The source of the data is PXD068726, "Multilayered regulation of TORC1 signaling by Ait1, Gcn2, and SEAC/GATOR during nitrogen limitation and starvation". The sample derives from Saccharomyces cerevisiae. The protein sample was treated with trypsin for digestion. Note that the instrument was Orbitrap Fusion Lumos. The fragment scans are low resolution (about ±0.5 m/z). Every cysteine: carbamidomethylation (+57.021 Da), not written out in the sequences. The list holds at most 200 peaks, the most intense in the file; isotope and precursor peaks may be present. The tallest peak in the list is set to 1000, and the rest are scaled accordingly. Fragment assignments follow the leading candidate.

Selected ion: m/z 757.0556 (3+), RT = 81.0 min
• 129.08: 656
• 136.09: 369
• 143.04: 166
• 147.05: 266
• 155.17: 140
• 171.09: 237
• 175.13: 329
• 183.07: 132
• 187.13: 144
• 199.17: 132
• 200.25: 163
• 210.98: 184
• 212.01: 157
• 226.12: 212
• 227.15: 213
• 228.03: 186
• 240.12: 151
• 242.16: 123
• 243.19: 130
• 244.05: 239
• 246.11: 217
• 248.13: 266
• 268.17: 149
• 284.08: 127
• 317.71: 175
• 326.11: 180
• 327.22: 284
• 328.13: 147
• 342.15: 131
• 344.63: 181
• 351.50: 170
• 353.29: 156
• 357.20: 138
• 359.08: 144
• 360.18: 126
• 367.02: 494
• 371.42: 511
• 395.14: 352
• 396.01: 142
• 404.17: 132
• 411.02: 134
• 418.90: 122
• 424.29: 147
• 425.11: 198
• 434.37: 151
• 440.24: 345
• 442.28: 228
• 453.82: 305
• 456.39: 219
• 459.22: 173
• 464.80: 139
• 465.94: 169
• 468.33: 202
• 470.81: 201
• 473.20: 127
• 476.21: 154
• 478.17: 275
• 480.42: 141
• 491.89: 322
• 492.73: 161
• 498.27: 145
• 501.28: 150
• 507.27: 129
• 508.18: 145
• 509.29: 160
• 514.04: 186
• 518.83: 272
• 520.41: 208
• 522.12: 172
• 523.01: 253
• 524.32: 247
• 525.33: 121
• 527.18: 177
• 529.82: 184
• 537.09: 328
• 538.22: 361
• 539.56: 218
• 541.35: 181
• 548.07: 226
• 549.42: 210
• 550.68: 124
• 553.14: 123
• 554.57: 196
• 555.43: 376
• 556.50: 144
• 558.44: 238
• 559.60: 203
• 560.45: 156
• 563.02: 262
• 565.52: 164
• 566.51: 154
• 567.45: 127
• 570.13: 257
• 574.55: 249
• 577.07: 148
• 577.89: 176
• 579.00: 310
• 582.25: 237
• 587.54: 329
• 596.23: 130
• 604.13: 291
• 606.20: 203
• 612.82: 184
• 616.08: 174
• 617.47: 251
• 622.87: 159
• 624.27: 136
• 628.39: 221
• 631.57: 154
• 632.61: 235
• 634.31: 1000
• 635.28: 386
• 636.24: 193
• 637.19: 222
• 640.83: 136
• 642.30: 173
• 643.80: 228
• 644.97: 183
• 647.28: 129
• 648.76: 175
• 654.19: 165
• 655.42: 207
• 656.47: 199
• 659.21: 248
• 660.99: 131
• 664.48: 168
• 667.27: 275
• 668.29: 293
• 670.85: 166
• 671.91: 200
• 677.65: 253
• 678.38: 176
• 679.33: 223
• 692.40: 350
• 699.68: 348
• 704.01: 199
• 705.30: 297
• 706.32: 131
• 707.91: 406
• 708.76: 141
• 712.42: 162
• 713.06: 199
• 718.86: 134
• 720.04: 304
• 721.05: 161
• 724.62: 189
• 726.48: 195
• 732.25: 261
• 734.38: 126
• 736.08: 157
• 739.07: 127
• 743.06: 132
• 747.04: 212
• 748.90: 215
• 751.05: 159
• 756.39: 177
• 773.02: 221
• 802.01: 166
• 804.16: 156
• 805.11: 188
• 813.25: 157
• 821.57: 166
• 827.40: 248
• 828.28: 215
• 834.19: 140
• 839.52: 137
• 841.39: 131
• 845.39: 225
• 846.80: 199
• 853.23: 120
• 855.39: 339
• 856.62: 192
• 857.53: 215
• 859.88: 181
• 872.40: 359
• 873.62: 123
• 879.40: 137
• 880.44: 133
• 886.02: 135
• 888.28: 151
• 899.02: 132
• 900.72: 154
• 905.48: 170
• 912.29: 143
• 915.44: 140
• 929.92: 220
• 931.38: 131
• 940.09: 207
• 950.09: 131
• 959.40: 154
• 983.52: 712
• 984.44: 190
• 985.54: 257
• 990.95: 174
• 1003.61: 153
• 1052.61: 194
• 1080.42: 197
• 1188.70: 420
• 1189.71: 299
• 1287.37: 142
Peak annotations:
- 634.31: y6-98
- 983.52: b8
- 371.42: y3 or b6^2+
- 707.91: y12^2+
- 635.28: y5
- 538.22: y4
- 440.24: y4-98
- 855.39: b7
- 175.13: y1
- 732.25: y6
- 827.40: y7-18 or a7
- 643.80: y11^2+
- 845.39: y7
- 628.39: b5
- 636.24: y5 M+1
- 984.44: b8 M+1
- 821.57: y14^2+
- 959.40: y8
- 357.20: b3
Shortlist: {"NIERDNLKPTENLPPS[Phospho]PVR": "high"}
Modified residues: phosphorylation on S16
Elemental formula: C94H158N29O34P
Precursor error: +8.2 ppm
Source protein: CDC5 pindle pole body anchor protein 1 (CSA1, Q06616)
Residues: 143-161
Taxon: Saccharomyces cerevisiae